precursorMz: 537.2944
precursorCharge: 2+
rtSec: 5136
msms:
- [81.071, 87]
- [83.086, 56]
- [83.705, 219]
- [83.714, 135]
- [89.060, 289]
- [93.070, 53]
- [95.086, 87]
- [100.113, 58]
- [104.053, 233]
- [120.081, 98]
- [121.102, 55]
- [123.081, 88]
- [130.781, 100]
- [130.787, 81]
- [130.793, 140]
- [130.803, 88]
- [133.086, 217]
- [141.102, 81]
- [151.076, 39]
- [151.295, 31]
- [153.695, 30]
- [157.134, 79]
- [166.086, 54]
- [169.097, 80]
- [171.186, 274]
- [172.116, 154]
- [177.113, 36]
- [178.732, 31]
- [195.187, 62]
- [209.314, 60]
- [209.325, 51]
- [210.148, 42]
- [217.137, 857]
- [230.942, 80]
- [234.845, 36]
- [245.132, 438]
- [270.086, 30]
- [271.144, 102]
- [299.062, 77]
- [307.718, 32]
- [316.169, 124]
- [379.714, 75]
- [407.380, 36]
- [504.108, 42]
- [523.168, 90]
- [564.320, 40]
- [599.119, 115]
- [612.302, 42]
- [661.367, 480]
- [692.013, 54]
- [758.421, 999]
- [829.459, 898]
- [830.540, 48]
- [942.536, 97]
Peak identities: 166.086 (y1 +F), 564.320 (y4 +REL), 661.367 (y5 +P), 758.421 (y6 +P), 379.714 (y6++), 829.459 (y7 +A), 942.536 (y8 +L), 245.132 (b2 +ML), 316.169 (b3 +A), 217.137 (a2), 141.102 (internal AP-CO), 169.097 (internal AP), 104.053 (M immonium), 120.081 (F immonium)
Assignment: MLAPPRELF (near certain)
Precursor error: +0.3 ppm; Bonds covered: 6 of 8; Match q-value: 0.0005; Protein's organism: Homo sapiens; Neutral mass: 1072.574 Da; Order not fixed by the main ion series: R6-L8

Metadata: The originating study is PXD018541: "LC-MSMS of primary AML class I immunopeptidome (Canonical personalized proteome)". Species of origin: Homo sapiens. The study sought tumor-specific antigens for an anti-leukemia vaccine by deep profiling of MHC class I-presented peptides from primary acute myeloid leukemia samples of 19 patients. Immunopeptidomes were searched against personalized canonical proteomes derived from each patient's RNA sequencing. One patient sample was expanded as a xenograft tumor in immunodeficient mice. The sample: material: leukemic blasts; clinical group: acute myeloid leukemia; extract: MHC class I peptides. The peptides were analyzed without enzymatic digestion. Measurements were performed with Q Exactive HF as the instrument.